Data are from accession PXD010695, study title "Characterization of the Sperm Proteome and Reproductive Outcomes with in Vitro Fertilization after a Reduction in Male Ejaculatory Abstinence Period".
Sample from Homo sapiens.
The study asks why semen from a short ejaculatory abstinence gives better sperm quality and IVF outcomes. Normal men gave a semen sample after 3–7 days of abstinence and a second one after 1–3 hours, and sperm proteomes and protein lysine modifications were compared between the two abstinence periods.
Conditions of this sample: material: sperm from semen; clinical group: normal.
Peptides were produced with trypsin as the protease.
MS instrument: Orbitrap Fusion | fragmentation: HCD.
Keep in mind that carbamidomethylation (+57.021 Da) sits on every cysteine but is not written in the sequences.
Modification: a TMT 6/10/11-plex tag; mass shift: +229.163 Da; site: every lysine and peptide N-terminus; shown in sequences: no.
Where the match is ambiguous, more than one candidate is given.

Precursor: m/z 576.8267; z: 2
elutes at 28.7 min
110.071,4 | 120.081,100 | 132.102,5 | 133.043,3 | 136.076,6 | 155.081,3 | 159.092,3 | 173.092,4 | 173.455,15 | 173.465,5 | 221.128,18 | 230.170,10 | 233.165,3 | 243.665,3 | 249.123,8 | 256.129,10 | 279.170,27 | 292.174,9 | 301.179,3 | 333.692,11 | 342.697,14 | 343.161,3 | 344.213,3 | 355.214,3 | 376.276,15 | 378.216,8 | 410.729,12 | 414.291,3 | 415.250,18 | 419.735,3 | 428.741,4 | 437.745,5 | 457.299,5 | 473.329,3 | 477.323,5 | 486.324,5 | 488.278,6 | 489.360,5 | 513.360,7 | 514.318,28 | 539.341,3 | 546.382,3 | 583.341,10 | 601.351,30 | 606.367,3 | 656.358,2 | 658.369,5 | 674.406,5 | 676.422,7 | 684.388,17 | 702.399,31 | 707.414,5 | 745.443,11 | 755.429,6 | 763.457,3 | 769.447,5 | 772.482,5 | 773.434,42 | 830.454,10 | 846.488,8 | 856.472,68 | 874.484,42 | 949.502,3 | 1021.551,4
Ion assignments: {"120.081": "F immonium", "856.472": "b7-H2O", "773.434": "b6", "874.484": "b7", "702.399": "b5", "601.351": "b4", "514.318": "b3", "279.170": "y2", "221.128": "int(TF-CO)", "415.250": "b2", "684.388": "b5-H2O", "745.443": "a6", "583.341": "b4-H2O", "230.170": "whole tag", "846.488": "a7", "249.123": "int(TF)", "755.429": "b6-H2O", "674.406": "a5", "486.324": "a3", "132.102": "y1", "1021.551": "b8", "173.092": "int(TA)", "155.081": "int(TA-H2O)"}
Sequence: GQVSTATFL (99%)
Mods: only the fixed ones
Formula: C49[13C]4H86N11[15N]O16
Theoretical neutral mass: 1151.6389 Da
Mass error: -0.1 ppm
Cleavages seen: 7 of 8
Source protein: Glycerol-3-phosphate dehydrogenase 1-like protein (GPD1L, Q8N335)
Taxon: Homo sapiens
Neutral mass: 1151.639 Da
Residues whose order the peaks leave open: G1-Q2